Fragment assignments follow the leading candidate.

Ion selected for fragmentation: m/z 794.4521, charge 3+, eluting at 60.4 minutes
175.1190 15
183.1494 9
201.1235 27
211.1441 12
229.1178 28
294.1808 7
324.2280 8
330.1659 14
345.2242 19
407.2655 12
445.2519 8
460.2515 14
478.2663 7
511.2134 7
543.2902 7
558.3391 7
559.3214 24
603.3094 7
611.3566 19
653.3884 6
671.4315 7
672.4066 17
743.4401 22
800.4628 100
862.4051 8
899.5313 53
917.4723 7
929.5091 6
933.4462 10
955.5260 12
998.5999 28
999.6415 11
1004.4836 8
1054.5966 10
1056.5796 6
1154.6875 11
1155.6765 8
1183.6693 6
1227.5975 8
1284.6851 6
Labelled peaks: y1 = 175.1190 | internal PL-CO = 183.1494 | a2 = 201.1235 | internal PL = 211.1441 | b2 = 229.1178 | internal PLL = 324.2280 | b3 = 330.1659 | y3 = 345.2242 | y4 = 460.2515 | internal PAAFGV = 543.2902 | y5 = 559.3214 | b6 = 653.3884 | y6 = 672.4066 | y7 = 743.4401 | y8 = 800.4628 | y9 = 899.5313 | y10 = 998.5999 | y12 = 1154.6875 | b13 = 1284.6851
Peptide: DITPLLSTPAAFGVVVGALVDVAR, probability 99%
Mods: none; Formula: C109H181N27O32; Precursor error: -0.9 ppm; Matched intensity: 70%; Cleavages seen: 14 of 23; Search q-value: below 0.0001; Protein match: Adenine phosphoribosyltransferase (apt, Q0RNU1); Protein's organism: Frankia alni; Residues whose order the peaks leave open: D1-I2, P4-L6, S7-F12, V22-A23
Likely also present: YIPLALLPVWDVAAC[Carbamidomethyl]VAEVER (3+, m/z 795.43): y5 = 603.3094 | y7 = 862.4051 | y8 = 933.4462 | y9 = 1004.4836

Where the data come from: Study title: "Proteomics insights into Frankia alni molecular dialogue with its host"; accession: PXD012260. The material is from Frankia alni ACN14a. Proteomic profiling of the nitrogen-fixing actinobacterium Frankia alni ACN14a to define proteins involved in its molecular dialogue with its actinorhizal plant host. Proteins were subjected to digestion with trypsin. For these measurements the instrument was Q Exactive.